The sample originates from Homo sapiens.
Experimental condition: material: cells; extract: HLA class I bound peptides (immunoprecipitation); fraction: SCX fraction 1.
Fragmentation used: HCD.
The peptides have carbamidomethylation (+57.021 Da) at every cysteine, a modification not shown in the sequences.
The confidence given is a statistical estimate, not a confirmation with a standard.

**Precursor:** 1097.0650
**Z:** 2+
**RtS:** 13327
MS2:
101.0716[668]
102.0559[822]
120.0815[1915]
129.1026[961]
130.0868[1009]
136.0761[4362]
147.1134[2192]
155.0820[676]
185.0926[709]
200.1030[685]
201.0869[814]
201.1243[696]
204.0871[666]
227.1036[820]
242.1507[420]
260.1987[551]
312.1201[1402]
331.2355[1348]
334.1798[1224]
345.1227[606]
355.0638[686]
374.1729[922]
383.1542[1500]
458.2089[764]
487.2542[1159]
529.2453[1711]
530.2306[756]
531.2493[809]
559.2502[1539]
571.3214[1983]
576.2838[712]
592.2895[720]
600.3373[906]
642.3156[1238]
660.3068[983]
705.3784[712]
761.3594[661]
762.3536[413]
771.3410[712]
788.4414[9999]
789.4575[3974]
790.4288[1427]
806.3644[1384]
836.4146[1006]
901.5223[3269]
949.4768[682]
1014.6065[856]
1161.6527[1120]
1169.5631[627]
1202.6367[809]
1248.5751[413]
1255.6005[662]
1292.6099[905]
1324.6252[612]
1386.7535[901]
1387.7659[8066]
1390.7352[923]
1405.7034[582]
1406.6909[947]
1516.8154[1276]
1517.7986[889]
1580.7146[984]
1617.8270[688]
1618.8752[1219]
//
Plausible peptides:
1. LGYAGNTEPQ[Deamidated]FIIPSCIAIK [99%]
PTMs: deamidation on Q10 | Theoretical neutral mass: 2192.1187 Da | Error: -1.5 ppm | Cleavages seen: 11 of 19 | From protein: Actin-related protein 3 (ACTR3, P61158) | Measured neutral mass: 2192.115 Da | Order not fixed by the main ion series: L1-Y3, A4-N6, P9-Q10, P14-I17
Fragment assignments:
y7: 788.44
y12: 1387.77
Y immonium: 136.08
y8: 901.52
y1: 147.11
F immonium: 120.08
PSCIA internal: 529.25
b6-NH3: 559.25
b8: 806.36
y3: 331.24
y13: 1516.82
b3: 334.18
PQ[Deamidated]FI internal: 487.25
y10: 1161.65
y1-NH3: 130.09
b7-NH3: 660.31
y1-H2O: 129.10
PQ[Deamidated]F internal: 374.17
b12: 1292.61
y9: 1014.61
E immonium: 102.06
EP internal: 227.10
IPSC internal: 458.21
b6: 576.28
PS internal: 185.09
y14: 1617.83
PSC internal: 345.12
b13: 1405.70
y2: 260.20